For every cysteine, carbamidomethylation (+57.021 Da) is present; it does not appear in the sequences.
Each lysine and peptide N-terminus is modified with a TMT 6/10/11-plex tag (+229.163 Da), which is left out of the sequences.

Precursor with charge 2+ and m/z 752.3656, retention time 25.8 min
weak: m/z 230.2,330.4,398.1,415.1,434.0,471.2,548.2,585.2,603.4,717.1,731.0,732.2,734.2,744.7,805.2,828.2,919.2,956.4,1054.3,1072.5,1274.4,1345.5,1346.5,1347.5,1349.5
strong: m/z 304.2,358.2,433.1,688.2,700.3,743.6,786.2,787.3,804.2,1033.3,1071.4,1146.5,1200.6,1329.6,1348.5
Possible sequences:
* QLNDQQDEER - 99%
Calculated monoisotopic mass: 1502.7164 Da | Precursor mass error: +0.2 ppm | Explained intensity: 85% | Species: Mus musculus | Order not fixed by the main ion series: none
Ions assigned: y2 304.2, b1 358.2, y3-H2O 415.1, y3 433.1, y3+i 434.0, b2 471.2, y4 548.2, b3 585.2, b4 700.3, prec-H2O²⁺ 743.6, y6-H2O 786.2, y6-NH3 787.3, y6 804.2, y6+i 805.2, b5 828.2, y7 919.2, b6 956.4, y8 1033.3, b7-NH3 1054.3, b7 1071.4, b7+i 1072.5, y9 1146.5, b8 1200.6, b9 1329.6

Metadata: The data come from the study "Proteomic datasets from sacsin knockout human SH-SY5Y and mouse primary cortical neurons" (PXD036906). Taxon: Mus musculus. Proteolysis was carried out with trypsin. Fragmented by CID. The fragment scans are low resolution (about ±0.5 m/z).